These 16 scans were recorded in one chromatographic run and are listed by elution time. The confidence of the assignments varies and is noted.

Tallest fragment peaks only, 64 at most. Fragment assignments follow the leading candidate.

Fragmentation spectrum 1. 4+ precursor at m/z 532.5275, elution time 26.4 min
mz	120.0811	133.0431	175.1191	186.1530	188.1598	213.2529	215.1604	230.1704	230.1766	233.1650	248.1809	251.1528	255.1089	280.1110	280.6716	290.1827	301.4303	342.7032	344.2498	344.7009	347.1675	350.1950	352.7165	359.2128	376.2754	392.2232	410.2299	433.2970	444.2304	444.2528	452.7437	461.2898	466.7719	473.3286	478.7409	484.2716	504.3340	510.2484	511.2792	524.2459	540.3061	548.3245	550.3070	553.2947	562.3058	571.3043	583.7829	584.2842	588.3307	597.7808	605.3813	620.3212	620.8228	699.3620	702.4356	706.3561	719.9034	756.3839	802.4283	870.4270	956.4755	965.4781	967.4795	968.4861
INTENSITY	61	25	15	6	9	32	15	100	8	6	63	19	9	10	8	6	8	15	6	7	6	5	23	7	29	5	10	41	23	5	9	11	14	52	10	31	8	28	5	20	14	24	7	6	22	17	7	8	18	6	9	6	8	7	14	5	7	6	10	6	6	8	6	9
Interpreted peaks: {"376.28": "y1 +K(+229.16)", "433.30": "y2 +G", "548.32": "y3 +D", "352.72": "y4 2+ +R", "410.23": "y5 2+ +D", "466.77": "y6 2+ +I", "540.31": "y7 2+ +F", "620.32": "y8 2+ +C(+57.02)", "251.15": "b2 2+ +(+229.16)-RD", "588.33": "b3 +S", "444.23": "b6 2+ +QGN", "524.25": "b7 2+ +C(+57.02)", "597.78": "b8 2+ +F", "802.43": "y5-NH3", "484.27": "b2-NH3", "571.30": "b3-NH3", "699.36": "b4-NH3", "756.38": "b5-NH3", "870.43": "b6-NH3", "120.08": "F immonium", "133.04": "C(cam) immonium", "230.17": "cleaved tag", "620.82": "y8 2+ isotope"}
Leading candidate: (+229.16)-RDSQGNC(+57.02)FIDRDGK(+229.16) isolated at M+1
Est. probability: 0.99

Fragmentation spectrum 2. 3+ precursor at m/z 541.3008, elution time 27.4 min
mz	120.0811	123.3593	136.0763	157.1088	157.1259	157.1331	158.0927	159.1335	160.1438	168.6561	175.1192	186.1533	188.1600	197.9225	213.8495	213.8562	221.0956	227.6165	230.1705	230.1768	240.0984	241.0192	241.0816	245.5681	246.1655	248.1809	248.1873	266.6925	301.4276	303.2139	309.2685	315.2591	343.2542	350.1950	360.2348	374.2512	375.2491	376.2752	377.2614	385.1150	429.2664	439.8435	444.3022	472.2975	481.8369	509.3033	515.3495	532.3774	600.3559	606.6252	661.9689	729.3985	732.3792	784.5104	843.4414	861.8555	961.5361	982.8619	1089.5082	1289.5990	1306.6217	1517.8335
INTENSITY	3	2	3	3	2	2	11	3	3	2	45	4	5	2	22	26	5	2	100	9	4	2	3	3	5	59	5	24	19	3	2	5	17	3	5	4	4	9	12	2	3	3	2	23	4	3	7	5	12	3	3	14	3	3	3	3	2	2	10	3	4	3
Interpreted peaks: {"175.12": "y1 +R", "532.38": "y2 +K(+229.16)", "266.69": "y2 2+", "343.25": "b1 +(+229.16)-L", "472.30": "b2 +E", "600.36": "b3 +Q", "729.40": "b4 +E", "843.44": "b5 +N", "1089.51": "b7 +MD", "157.11": "y1-H2O", "158.09": "y1-NH3", "515.35": "y2-NH3", "315.26": "a1", "444.30": "a2", "230.17": "cleaved tag"}
Leading candidate: (+229.16)-LEQENMDK(+229.16)R isolated at M+1
Est. probability: 0.99

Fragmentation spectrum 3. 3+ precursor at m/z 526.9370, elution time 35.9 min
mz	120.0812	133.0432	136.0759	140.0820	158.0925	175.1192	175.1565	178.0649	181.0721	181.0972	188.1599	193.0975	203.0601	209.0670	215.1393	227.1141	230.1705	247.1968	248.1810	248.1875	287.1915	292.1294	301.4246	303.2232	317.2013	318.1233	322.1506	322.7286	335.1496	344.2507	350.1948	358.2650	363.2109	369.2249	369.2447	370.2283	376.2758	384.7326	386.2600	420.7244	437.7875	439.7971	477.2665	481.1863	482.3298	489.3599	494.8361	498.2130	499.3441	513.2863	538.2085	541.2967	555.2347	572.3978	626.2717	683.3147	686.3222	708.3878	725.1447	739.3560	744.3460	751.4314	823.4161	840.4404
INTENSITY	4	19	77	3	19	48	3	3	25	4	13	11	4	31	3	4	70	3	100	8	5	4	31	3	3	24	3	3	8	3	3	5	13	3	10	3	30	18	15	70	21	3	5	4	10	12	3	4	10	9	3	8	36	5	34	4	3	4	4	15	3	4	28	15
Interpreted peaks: {"175.12": "y1 +R", "335.15": "y2 +C(+57.02)", "498.21": "y3 +Y", "555.23": "y4 +G", "626.27": "y5 +A", "739.36": "y6 +L", "363.21": "b4 2+", "840.44": "b5 +D", "420.72": "b5 2+", "477.27": "b6 2+ +L", "541.30": "b8 2+ +AG", "158.09": "y1-NH3", "318.12": "y2-NH3", "481.19": "y3-NH3", "538.21": "y4-NH3", "482.33": "b2-NH3", "708.39": "b4-NH3", "823.42": "b5-NH3", "292.13": "internal AGY", "133.04": "C(cam) immonium", "136.08": "Y immonium", "230.17": "cleaved tag"}
Leading candidate: (+229.16)-RLD(-18.01)EDLAGYC(+57.02)R
Est. probability: 0.80
Close rivals: (+229.16)-RLDE(-18.01)DLAGYC(+57.02)R (confidence 0.10)
The fragments leave the site open.

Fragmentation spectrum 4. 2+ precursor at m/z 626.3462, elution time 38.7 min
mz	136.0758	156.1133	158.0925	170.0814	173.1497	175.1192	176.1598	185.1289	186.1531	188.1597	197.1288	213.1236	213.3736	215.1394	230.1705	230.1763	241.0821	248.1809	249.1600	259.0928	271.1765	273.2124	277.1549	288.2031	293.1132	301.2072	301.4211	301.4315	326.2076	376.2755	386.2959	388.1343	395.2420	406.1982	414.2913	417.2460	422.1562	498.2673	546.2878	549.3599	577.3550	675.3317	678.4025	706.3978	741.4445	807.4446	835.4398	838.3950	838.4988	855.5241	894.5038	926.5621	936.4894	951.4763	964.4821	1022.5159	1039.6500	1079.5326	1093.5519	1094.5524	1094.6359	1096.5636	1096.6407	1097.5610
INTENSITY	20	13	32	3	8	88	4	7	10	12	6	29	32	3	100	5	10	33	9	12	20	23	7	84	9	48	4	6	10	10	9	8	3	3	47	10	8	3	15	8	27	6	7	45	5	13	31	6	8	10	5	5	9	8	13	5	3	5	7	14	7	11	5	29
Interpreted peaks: {"175.12": "y1 +R", "288.20": "y2 +I", "417.25": "y3 +E", "546.29": "y4 +Q(+0.98)", "675.33": "y5 +E", "838.40": "y6 +Y", "951.48": "y7 +L", "301.21": "b1 +(+229.16)-A", "414.29": "b2 +L", "577.36": "b3 +Y", "706.40": "b4 +E", "835.44": "b5 +Q(+0.98)", "964.48": "b6 +E", "158.09": "y1-NH3", "271.18": "y2-NH3", "273.21": "a1", "386.30": "a2", "549.36": "a3", "678.40": "a4", "807.44": "a5", "936.49": "a6", "241.08": "internal EQ(+0.98)-H2O", "249.16": "internal LY-CO", "259.09": "internal EQ(+0.98)", "277.15": "internal LY", "293.11": "internal YE", "388.13": "internal EQ(+0.98)E", "406.20": "internal LYE", "422.16": "internal YEQ(+0.98)", "136.08": "Y immonium", "230.17": "cleaved tag"}
Leading candidate: (+229.16)-ALYEQ(+0.98)EIR
Est. probability: 0.99
Mass error: +5.5 ppm

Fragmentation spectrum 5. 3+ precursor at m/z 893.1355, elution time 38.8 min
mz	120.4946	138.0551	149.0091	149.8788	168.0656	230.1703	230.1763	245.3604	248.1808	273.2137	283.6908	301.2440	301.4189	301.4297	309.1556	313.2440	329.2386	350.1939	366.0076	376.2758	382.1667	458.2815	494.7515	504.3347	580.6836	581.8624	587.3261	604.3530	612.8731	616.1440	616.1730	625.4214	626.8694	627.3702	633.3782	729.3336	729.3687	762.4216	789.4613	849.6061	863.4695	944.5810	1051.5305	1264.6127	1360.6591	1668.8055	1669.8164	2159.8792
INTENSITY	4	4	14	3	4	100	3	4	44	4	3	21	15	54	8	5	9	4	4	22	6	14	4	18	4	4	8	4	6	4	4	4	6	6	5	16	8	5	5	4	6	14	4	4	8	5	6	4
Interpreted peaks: {"376.28": "y1 +K(+229.16)", "504.33": "y2 +Q", "633.38": "y3 +E", "762.42": "y4 +E", "863.47": "y5 +T", "1051.53": "y7 +GM", "329.24": "b1 +(+229.16)-V", "458.28": "b2 +E", "587.33": "b3 +E", "944.58": "b4 +K(+229.16)", "626.87": "b7 2+ +PPN", "1360.66": "y10-CH4SO", "1668.81": "y13-CH4SO", "301.24": "a1", "309.16": "internal PPN", "230.17": "cleaved tag", "627.37": "b7 2+ isotope", "1669.82": "y13-CH4SO isotope"}
Leading candidate: (+229.16)-VEEK(+229.16)PPNPM(+15.99)EGMTEEQK(+229.16) isolated at M+1
Est. probability: 0.75
Close rivals: (+229.16)-VEEK(+229.16)PPNP(+15.99)MEGMTEEQK(+229.16) isolated at M+1 (confidence 0.20)
The fragments leave the site open.

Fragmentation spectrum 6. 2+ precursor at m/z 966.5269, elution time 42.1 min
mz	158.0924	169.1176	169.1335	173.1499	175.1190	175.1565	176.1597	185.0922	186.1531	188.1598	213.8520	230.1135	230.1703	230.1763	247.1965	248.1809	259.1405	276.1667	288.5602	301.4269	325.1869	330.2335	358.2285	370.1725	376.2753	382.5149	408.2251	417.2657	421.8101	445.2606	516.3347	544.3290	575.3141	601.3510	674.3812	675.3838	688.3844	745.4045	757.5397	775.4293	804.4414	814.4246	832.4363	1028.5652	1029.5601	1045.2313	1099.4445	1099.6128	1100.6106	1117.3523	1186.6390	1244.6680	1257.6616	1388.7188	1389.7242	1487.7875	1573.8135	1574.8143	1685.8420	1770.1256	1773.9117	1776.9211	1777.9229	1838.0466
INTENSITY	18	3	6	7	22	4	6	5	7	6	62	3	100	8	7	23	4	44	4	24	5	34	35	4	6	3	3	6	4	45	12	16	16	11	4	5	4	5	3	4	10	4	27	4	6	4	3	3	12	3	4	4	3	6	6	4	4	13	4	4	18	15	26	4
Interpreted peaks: {"175.12": "y1 +R", "276.17": "y2 +T", "575.31": "y5 +GLE", "674.38": "y6 +V", "775.43": "y7 +T", "1099.61": "y10 +PVQ", "1186.64": "y11 +S", "1573.81": "y16", "358.23": "b1 +(+229.16)-Q", "445.26": "b2 +S", "544.33": "b3 +V", "601.35": "b4 +G", "688.38": "b5 +S", "745.40": "b6 +G", "832.44": "b7 +S", "1028.57": "b9 +PV", "1257.66": "b11 +QT", "158.09": "y1-NH3", "259.14": "y2-NH3", "814.42": "b7-H2O", "330.23": "a1", "417.27": "a2", "516.33": "a3", "804.44": "a7", "185.09": "internal SP", "230.11": "internal QT", "325.19": "internal PVQ", "230.17": "cleaved tag", "675.38": "y6 isotope", "1029.56": "b9 isotope", "1100.61": "y10 isotope", "1574.81": "y16 isotope"}
Leading candidate: (+229.16)-QSVGSGSPVQTVGLETR isolated at M+1
Est. probability: 0.99

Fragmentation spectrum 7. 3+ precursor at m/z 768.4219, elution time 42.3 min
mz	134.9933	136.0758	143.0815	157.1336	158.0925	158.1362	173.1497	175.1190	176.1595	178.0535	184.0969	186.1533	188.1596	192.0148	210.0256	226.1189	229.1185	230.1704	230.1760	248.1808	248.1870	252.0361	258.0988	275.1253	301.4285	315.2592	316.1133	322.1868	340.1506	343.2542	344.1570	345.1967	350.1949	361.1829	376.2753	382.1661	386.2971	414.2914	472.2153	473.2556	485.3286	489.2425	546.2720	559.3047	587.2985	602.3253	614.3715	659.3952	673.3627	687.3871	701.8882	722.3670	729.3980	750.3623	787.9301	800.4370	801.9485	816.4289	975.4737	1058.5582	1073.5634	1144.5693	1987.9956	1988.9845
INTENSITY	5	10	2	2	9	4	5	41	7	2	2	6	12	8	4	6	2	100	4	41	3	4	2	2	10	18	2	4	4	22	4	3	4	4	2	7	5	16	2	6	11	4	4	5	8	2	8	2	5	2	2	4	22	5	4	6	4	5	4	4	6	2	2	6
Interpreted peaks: {"175.12": "y1 +R", "361.18": "y3 +GE", "489.24": "y4 +Q", "602.33": "y5 +L", "673.36": "y6 +A", "343.25": "b1 +(+229.16)-L", "414.29": "b2 +A", "485.33": "b3 +A", "614.37": "b4 +E", "729.40": "b5 +D", "800.44": "b6 +A", "1144.57": "b9 +TNE", "158.09": "y1-NH3", "344.16": "y3-NH3", "472.22": "y4-NH3", "315.26": "a1", "386.30": "a2", "316.11": "internal AED", "230.17": "cleaved tag"}
Leading candidate: (+229.16)-LAAEDATNEK(+229.16)QALQGER isolated at M+1
Est. probability: 0.95

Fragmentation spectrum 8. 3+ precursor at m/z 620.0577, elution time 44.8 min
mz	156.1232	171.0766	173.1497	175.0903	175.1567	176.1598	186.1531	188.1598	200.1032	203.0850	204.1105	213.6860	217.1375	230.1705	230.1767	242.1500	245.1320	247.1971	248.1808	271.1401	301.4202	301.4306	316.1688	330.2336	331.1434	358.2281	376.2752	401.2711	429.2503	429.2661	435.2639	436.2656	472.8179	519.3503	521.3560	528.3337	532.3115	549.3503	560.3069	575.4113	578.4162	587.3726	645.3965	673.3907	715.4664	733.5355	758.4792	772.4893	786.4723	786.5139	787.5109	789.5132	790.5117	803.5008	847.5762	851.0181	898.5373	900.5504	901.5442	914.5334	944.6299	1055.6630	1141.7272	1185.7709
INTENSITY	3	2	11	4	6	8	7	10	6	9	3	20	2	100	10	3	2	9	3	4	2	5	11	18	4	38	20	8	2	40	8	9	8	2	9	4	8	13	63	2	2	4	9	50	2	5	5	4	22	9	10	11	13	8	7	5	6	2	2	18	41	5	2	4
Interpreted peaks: {"376.28": "y1 +K(+229.16)", "733.54": "y2 +K(+229.16)", "847.58": "y3 +N", "944.63": "y4 +P", "472.82": "y4 2+", "1185.77": "y6 +LQ", "358.23": "b1 +(+229.16)-Q", "429.27": "b2 +A", "560.31": "b3 +M", "673.39": "b4 +L", "786.47": "b5 +L", "914.53": "b6 +Q", "1055.66": "y5-NH3", "528.33": "y5-NH3 2+", "330.23": "a1", "401.27": "a2", "532.31": "a3", "645.40": "a4", "758.48": "a5", "175.09": "internal AM-CO", "203.09": "internal AM", "217.14": "internal ML-CO", "242.15": "internal LQ", "245.13": "internal ML", "316.17": "internal AML", "429.25": "internal AMLL", "230.17": "cleaved tag"}
Leading candidate: (+229.16)-QAMLLQPNK(+229.16)K(+229.16)
Est. probability: 0.99
Mass error: +1.8 ppm | Termini: one end was not made by the enzyme

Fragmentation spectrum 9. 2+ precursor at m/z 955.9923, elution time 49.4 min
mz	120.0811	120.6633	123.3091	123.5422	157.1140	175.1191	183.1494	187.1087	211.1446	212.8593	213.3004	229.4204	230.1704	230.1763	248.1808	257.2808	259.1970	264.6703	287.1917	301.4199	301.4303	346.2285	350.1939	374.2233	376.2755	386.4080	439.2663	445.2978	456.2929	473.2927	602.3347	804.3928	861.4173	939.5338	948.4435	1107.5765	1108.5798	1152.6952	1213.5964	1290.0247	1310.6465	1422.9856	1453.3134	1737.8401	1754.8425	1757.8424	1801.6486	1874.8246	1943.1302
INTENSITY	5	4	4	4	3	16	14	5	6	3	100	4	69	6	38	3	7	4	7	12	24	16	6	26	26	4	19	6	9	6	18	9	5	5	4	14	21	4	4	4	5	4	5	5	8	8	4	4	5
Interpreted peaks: {"456.29": "y4", "1107.58": "y11", "287.19": "b1 +(+229.16)-G", "374.22": "b2 +S", "473.29": "b3 +V", "602.33": "b4 +E", "804.39": "b6 +SN(+0.98)", "861.42": "b7 +G", "948.44": "b8 +S", "439.27": "y4-NH3", "259.20": "a1", "346.23": "a2", "445.30": "a3", "120.08": "F immonium", "230.17": "cleaved tag"}
Leading candidate: (+229.16)-GSVESN(+0.98)GSSTATFPLRA
Est. probability: 0.98
Mass error: +6.1 ppm

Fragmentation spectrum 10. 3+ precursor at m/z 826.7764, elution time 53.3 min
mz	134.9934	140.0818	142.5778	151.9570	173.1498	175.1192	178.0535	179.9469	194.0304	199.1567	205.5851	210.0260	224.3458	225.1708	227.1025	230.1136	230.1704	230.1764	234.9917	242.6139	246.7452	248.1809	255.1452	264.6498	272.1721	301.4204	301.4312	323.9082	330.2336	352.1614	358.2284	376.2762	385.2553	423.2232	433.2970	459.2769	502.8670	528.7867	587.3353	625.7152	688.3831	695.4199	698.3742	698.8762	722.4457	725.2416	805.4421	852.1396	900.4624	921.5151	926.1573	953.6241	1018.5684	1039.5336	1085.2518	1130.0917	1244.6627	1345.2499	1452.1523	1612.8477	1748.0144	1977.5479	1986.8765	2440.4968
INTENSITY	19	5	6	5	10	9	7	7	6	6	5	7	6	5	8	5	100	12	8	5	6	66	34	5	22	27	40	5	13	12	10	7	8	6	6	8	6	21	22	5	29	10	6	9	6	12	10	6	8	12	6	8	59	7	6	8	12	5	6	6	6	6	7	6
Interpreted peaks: {"175.12": "y1 +R", "272.17": "y2 +P", "385.26": "y3 +L", "358.23": "b1 +(+229.16)-Q", "459.28": "b2 +T", "587.34": "b3 +Q", "688.38": "b4 +T", "900.46": "b6 +PD", "528.79": "b7 2+ +R", "698.37": "b10 2+ +LPE", "255.15": "y2-NH3", "695.42": "y6-CH4SO", "921.52": "y8-CH4SO", "1018.57": "y9-CH4SO", "1244.66": "y11-CH4SO", "1039.53": "b7-NH3", "330.23": "a1", "423.22": "internal PPEV", "230.17": "cleaved tag", "698.88": "b10 2+ isotope"}
Leading candidate: (+229.16)-QTQTPDRLPEPPEVQM(+15.99)LPR isolated at M+1
Est. probability: 0.60
Close rivals: (+229.16)-QTQTPDRLPEP(+15.99)PEVQMLPR isolated at M+1 (confidence 0.20); (+229.16)-QTQTPDRLPEPP(+15.99)EVQMLPR isolated at M+1 (confidence 0.15)
The fragments leave the site open.

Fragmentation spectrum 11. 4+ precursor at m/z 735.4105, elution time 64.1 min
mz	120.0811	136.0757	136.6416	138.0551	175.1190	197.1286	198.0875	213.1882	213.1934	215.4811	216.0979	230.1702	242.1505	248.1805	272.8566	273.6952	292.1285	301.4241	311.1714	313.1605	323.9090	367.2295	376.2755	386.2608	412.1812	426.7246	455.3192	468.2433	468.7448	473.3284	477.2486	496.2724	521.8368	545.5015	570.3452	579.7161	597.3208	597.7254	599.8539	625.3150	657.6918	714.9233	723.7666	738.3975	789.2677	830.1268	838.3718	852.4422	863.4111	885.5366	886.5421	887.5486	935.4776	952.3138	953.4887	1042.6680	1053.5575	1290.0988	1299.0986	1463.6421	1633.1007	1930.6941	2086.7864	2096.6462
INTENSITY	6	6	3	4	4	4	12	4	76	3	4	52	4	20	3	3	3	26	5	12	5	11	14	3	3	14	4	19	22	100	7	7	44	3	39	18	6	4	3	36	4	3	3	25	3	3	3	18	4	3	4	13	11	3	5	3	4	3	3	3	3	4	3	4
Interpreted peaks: {"376.28": "y1 +K(+229.16)", "473.33": "y2 +P", "1042.67": "y5 +PK(+229.16)D", "521.84": "y5 2+", "367.23": "b1 +(+229.16)-H", "496.27": "b2 +E", "625.32": "b3 +E", "313.16": "b3 2+", "738.40": "b4 +I", "852.44": "b5 +N", "426.72": "b5 2+", "953.49": "b6 +T", "477.25": "b6 2+", "455.32": "y2-H2O", "570.35": "y3-H2O", "935.48": "b6-H2O", "468.24": "b6-H2O 2+", "597.32": "a3", "198.09": "internal NT-H2O", "216.10": "internal NT", "242.15": "internal QL", "230.17": "cleaved tag", "468.74": "b6-H2O 2+ isotope"}
Leading candidate: (+229.16)-HEEINTVQLATDSLDPK(+229.16)DPK(+229.16) isolated at M+1
Est. probability: 0.90

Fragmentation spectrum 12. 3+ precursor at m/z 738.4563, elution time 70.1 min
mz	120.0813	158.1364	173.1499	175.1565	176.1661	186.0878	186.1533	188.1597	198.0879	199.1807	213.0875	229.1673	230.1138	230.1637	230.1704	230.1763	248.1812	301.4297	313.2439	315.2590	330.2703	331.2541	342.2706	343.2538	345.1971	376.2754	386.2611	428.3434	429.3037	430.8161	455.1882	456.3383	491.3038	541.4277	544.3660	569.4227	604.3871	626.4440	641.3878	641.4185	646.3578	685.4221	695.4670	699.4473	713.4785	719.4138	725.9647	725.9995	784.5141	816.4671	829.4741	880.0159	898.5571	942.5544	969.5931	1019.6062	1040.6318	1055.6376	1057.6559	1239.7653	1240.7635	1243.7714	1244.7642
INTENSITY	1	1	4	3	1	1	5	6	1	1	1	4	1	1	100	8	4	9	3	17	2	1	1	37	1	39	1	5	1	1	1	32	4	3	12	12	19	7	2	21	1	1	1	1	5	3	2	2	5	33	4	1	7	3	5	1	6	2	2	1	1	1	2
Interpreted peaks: {"376.28": "y1 +K(+229.16)", "491.30": "y2 +D", "604.39": "y3 +L", "719.41": "y4 +D", "816.47": "y5 +P", "1244.76": "y7 +AK(+229.16)", "343.25": "b1 +(+229.16)-L", "456.34": "b2 +L", "569.42": "b3 +I", "626.44": "b4 +G", "713.48": "b5 +S", "784.51": "b6 +A", "898.56": "b7 +N", "969.59": "b8 +A", "1040.63": "b9 +A", "699.45": "b10 2+ +K(+229.16)", "695.47": "b5-H2O", "315.26": "a1", "428.34": "a2", "541.43": "a3", "186.09": "internal AN", "213.09": "internal PD", "429.30": "internal AK(+229.16)", "230.17": "cleaved tag"}
Leading candidate: (+229.16)-LLIGSANAAK(+229.16)PDLDK(+229.16)
Est. probability: 0.99
Mass error: +3.2 ppm | Termini: one end was not made by the enzyme

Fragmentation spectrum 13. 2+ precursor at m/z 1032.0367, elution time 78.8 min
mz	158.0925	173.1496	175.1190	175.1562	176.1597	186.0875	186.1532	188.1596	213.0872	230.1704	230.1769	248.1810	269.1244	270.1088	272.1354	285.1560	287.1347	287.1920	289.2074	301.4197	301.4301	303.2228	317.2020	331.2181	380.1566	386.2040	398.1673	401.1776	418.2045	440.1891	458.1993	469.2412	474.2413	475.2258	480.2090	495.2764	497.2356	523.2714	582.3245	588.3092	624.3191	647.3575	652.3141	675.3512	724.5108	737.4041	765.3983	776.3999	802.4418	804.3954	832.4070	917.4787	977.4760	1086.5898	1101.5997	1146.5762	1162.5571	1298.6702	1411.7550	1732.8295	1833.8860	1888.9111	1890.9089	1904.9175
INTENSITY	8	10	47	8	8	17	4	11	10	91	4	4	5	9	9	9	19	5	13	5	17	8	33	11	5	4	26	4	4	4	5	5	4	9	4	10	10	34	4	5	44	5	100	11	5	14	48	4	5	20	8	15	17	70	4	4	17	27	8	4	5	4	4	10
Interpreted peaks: {"175.12": "y1 +R", "418.20": "y3 +QN(+0.98)", "475.23": "y4 +G", "1732.83": "y15", "331.22": "b1 +(+229.16)-T", "675.35": "b4 +SQE", "804.40": "b5 +E", "917.48": "b6 +L", "1101.60": "b8 +LA", "1888.91": "b15", "158.09": "y1-NH3", "272.14": "y2-H2O", "401.18": "y3-NH3", "458.20": "y4-NH3", "303.22": "a1", "647.36": "a4", "776.40": "a5", "230.17": "cleaved tag"}
Leading candidate: (+229.16)-TSQEELLAEMVQGQN(+0.98)R
Est. probability: 0.85
Close rivals: (+229.16)-TSQEELLAEMVQGQ(+0.98)NR (confidence 0.05)
Mass error: +18.6 ppm

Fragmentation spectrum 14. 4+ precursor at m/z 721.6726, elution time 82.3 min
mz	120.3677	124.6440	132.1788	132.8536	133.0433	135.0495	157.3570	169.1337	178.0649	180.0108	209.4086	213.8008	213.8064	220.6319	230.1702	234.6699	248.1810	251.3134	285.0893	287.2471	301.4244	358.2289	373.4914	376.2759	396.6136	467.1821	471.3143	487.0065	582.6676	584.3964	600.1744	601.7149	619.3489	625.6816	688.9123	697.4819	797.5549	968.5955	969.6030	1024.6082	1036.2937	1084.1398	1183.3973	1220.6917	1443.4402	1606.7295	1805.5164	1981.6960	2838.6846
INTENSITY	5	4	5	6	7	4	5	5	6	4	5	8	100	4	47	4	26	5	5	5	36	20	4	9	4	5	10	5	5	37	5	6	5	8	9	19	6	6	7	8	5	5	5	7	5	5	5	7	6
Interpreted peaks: {"376.28": "y1 +K(+229.16)", "1024.61": "y4 +MC(+57.02)K(+229.16)", "688.91": "y8 2+", "358.23": "b1 +(+229.16)-Q", "471.31": "b2 +L", "584.40": "b3 +I", "697.48": "b4 +L", "968.60": "b7 +VGD", "133.04": "C(cam) immonium", "230.17": "cleaved tag", "969.60": "b7 isotope"}
Leading candidate: (+229.16)-QLILVGDHC(+57.02)QLGPVVMC(+57.02)K(+229.16)K(+229.16) isolated at M+1
Est. probability: 0.90

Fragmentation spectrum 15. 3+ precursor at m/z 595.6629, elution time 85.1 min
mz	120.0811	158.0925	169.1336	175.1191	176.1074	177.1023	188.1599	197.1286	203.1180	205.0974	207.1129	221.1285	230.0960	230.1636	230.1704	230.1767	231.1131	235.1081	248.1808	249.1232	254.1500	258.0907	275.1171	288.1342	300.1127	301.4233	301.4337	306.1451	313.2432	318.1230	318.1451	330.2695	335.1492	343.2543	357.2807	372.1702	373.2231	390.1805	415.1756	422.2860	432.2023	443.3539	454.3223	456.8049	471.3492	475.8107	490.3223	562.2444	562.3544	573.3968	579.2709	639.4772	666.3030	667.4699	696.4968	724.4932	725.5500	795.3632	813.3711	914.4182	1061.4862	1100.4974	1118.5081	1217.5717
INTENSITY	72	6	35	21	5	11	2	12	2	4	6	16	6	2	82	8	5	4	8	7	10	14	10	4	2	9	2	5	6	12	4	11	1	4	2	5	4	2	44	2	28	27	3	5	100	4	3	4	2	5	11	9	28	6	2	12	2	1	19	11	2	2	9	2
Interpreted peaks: {"175.12": "y1 +R", "335.15": "y2 +C(+57.02)", "432.20": "y3 +P", "579.27": "y4 +F", "666.30": "y5 +S", "813.37": "y6 +F", "914.42": "y7 +T", "1061.49": "y8 +F", "1118.51": "y9 +G", "1217.57": "y10 +V", "471.35": "b2 +(+229.16)-KL", "667.47": "b4 +PV", "724.49": "b5 +G", "158.09": "y1-NH3", "318.12": "y2-NH3", "415.18": "y3-NH3", "562.24": "y4-NH3", "795.36": "y6-H2O", "1100.50": "y9-H2O", "454.32": "b2-NH3", "330.27": "a1", "443.35": "a2", "639.48": "a4", "696.50": "a5", "169.13": "internal PV-CO", "177.10": "internal GF-CO", "197.13": "internal PV", "205.10": "internal GF", "207.11": "internal FS-CO", "221.13": "internal FT-CO", "230.10": "internal PC(+57.02)-CO", "231.11": "internal FT-H2O", "235.11": "internal FS", "249.12": "internal FT", "254.15": "internal PVG", "258.09": "internal PC(+57.02)", "288.13": "internal GFT-H2O", "306.15": "internal GFT", "120.08": "F immonium", "230.17": "cleaved tag"}
Leading candidate: (+229.16)-KLPVGFTFSFPC(+57.02)R
Est. probability: 0.80
Close rivals: K(+229.16)LPVGFTFSFPC(+57.02)R (confidence 0.20)
The fragments leave the site open.

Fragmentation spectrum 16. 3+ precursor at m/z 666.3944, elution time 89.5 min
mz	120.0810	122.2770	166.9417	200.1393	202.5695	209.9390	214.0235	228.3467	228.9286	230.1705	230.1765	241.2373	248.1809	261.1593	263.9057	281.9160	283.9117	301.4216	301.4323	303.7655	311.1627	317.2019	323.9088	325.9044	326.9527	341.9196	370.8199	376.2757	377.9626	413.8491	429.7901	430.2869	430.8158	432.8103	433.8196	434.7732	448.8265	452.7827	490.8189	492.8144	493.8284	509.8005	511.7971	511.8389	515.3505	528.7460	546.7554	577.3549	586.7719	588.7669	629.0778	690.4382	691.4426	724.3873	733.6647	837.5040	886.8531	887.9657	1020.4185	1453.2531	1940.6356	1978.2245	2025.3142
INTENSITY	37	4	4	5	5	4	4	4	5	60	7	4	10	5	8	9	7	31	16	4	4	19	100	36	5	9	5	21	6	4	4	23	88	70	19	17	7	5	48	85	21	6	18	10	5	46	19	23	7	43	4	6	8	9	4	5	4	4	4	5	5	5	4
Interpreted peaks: {"376.28": "y1 +K(+229.16)", "429.79": "y5 2+", "317.20": "b1 +(+229.16)-S", "430.29": "b2 +L", "577.35": "b3 +F", "690.44": "b4 +I", "837.50": "b5 +F", "515.35": "y2-NH3", "120.08": "F immonium", "230.17": "cleaved tag", "691.44": "b4 isotope"}
Leading candidate: (+229.16)-SLFIFGEDNIVRK(+229.16) isolated at M+1
Est. probability: 0.90

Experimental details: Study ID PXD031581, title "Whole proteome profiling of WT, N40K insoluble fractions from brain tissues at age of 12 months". The sample under study is from Mus musculus. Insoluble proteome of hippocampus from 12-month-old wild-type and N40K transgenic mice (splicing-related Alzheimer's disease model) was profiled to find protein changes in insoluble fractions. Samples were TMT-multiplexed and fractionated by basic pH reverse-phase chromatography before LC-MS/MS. Sample details: run type: fraction series; material: hippocampus; time: 12 months of age; extract: RIPA-insoluble fraction (8 M urea, 2% SDS); tmt mix: wild type and N40K transgenic; fraction: 34. Cleavage enzyme: trypsin. The instrument in this experiment was Q Exactive HF; ions were fragmented by HCD.